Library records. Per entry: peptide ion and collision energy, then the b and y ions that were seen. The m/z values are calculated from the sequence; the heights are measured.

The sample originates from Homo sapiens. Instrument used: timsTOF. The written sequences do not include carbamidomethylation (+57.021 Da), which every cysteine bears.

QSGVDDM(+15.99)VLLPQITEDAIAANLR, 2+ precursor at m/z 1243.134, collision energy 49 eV
mz = 749.2770 height = 0.411 ann = b7+
mz = 848.3455 height = 1.000 ann = b8+
mz = 961.4295 height = 0.622 ann = b9+
mz = 1073.5586 height = 0.645 ann = y10+
mz = 1186.6426 height = 0.533 ann = y11+
mz = 1411.7540 height = 0.722 ann = y13+
mz = 1412.7090 height = 0.467 ann = b13+

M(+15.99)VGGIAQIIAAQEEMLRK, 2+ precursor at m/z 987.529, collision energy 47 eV
mz = 361.1540 height = 0.806 ann = b4+
mz = 474.2381 height = 0.359 ann = b5+
mz = 545.2752 height = 1.000 ann = b6+
mz = 547.3384 height = 0.787 ann = y4+
mz = 676.3810 height = 0.612 ann = y5+
mz = 786.4178 height = 0.515 ann = b8+
mz = 805.4236 height = 0.379 ann = y6+
mz = 899.5019 height = 0.796 ann = b9+
mz = 933.4822 height = 0.952 ann = y7+
mz = 970.5390 height = 0.379 ann = b10+
mz = 1004.5193 height = 0.350 ann = y8+
mz = 1041.5762 height = 0.320 ann = b11+
mz = 1075.5564 height = 0.893 ann = y9+
mz = 1188.6405 height = 0.427 ann = y10+
mz = 1301.7246 height = 0.893 ann = y11+
mz = 1500.8203 height = 0.573 ann = y13+

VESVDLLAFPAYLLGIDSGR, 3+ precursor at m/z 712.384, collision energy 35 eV
mz = 229.1183 height = 0.477 ann = b2+
mz = 319.1725 height = 0.561 ann = y3+
mz = 434.1994 height = 0.742 ann = y4+
mz = 530.2457 height = 0.341 ann = b5+
mz = 547.2834 height = 0.705 ann = y5+
mz = 581.3168 height = 0.856 ann = y11++
mz = 604.3049 height = 0.386 ann = y6+
mz = 643.3297 height = 0.599 ann = b6+
mz = 654.8510 height = 1.000 ann = y12++
mz = 717.3890 height = 0.568 ann = y7+
mz = 756.4138 height = 0.280 ann = b7+
mz = 803.4536 height = 0.462 ann = y15++
mz = 827.4509 height = 0.356 ann = b8+
mz = 830.4730 height = 0.303 ann = y8+
mz = 1161.6262 height = 0.220 ann = y11+